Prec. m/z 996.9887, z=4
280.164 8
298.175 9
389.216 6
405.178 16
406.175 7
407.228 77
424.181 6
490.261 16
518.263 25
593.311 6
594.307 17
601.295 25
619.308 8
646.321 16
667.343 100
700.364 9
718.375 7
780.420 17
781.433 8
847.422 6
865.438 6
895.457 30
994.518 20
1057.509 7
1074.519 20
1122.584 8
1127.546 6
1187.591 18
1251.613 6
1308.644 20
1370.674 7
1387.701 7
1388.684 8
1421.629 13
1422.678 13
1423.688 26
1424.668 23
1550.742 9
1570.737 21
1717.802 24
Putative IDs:
* SLGM(+15.99)IQSINNIEAYPVTGYTVFFN(+0.98)GEQVDIPYPYK	0.95
Modified residues: oxidation on M4 and deamidation on N24 | Molecular formula: C184H270N40O57S | Explained intensity: 74% | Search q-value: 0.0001 | Taxon: Saccharomyces cerevisiae
Fragment annotation: 280.164 [internal PVT-H2O], 298.175 [internal PVT], 389.216 [y3-H2O+], 405.178 [b4+], 407.228 [y3+], 518.263 [b5+], 619.308 [internal PVTGYT], 646.321 [b6+], 667.343 [y5+], 780.420 [y6+], 895.457 [y7+], 994.518 [y8+], 1057.509 [b10-NH3+], 1074.519 [b10+], 1122.584 [y9+], 1187.591 [b11+], 1251.613 [y10+], 1308.644 [y11+], 1370.674 [b13-NH3+], 1387.701 [b13+], 1423.688 [y12+], 1550.742 [b14+], 1570.737 [y13+], 1717.802 [y14+]

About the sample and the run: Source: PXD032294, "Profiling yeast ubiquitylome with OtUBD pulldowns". Taxon: Saccharomyces cerevisiae. Sample details: material: whole cell lysate, affinity pulldown eluate; medium: YPD; time: mid-exponential phase. Cleavage enzyme: trypsin. Acquisition was done on Q Exactive.